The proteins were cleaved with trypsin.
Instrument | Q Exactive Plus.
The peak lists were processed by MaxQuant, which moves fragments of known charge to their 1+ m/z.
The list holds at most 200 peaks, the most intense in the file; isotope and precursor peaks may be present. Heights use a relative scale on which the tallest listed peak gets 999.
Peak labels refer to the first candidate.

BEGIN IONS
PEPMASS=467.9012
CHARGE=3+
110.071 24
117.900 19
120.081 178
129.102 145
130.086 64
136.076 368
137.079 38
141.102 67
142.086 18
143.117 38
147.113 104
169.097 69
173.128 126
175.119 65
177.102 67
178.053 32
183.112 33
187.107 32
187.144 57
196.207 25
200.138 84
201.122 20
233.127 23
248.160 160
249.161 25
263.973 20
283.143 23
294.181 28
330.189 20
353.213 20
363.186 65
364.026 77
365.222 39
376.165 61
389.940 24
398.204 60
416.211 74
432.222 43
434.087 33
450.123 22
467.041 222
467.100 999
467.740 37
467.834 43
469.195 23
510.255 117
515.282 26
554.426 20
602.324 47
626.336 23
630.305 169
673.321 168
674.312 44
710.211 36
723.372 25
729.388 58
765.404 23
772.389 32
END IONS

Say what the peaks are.
120.081 imm F, 129.102 y1-H2O, 130.086 y1-NH3, 136.076 imm Y, 137.079 imm Y isotope, 147.113 y1, 169.097 b2-NH3, 173.128 int. TV-CO, 183.112 int. TV-H2O, 201.122 int. TV, 248.160 y2, 363.186 y3, 398.204 b4-H2O, 416.211 b4, 510.255 y4, 515.282 b5, 630.305 b6, 673.321 y5, 729.388 b7, 772.389 y6

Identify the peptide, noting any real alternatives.
KGETVDVYFDTK, 99%

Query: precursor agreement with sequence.
The error is -0.4 ppm relative to the theoretical m/z of 467.9014.

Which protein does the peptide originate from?
prolyl oligopeptidase (SAMN05444388_101632, A0A1M5GZK3), residues 27 to 38 (not unique: other genes encoding it, 1).

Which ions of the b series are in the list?
b4, b5, b6 and b7.

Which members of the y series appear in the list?
y1, y2, y3, y4, y5 and y6.